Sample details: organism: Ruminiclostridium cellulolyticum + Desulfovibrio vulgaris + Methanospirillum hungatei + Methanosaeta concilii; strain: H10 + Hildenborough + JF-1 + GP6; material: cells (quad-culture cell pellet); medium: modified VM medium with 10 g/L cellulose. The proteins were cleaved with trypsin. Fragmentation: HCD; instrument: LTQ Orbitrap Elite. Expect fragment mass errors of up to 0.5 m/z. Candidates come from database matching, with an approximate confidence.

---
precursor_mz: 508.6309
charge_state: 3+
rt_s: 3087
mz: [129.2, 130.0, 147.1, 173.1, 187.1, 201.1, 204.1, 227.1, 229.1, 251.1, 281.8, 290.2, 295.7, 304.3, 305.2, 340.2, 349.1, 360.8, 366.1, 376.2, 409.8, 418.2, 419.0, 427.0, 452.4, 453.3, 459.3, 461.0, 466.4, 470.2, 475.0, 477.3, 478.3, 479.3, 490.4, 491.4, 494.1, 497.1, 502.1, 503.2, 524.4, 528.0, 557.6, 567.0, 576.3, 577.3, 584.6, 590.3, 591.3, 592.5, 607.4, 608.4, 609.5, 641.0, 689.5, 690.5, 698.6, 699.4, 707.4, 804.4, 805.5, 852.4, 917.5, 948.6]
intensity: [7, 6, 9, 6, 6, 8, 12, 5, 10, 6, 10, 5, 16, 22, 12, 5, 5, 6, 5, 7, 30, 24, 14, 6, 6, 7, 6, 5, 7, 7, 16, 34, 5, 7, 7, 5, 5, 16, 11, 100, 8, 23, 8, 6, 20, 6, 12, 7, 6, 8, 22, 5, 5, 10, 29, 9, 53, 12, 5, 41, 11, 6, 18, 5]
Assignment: KDLLHLDLVTATGK
P(correct): 0.99
Modified residues: none
Molecular formula: C68H118N18O21
Calculated mass: 1522.8719 Da
Mass error: -0.7 ppm
Share of listed intensity explained: 55%
Bond coverage: 13 of 13
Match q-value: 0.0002
Protein match: Dihydroxy-acid dehydratase (ilvD, B8I5A9)
Residues: 330-343
Organism: Ruminiclostridium cellulolyticum
Fragment assignments: 129.2 = y1-H2O; 147.1 = y1; 187.1 = y2-NH3; 204.1 = y2; 227.1 = b2-NH3; 304.3 = b5++; 305.2 = y3; 340.2 = b3-NH3; 360.8 = b6++; 376.2 = y4; 418.2 = b7++; 452.4 = b4-H2O; 453.3 = b4-NH3; 470.2 = b4; 475.0 = b8++; 477.3 = y5; 478.3 = y5 iso1; 524.4 = b9++; 528.0 = y10++; 576.3 = y6; 577.3 = y6 iso1; 584.6 = y11++; 607.4 = b5; 608.4 = b5 iso1; 641.0 = y12++; 689.5 = y7 or b13++; 698.6 = y13++; 804.4 = y8; 805.5 = y8 iso1; 917.5 = y9; 948.6 = b8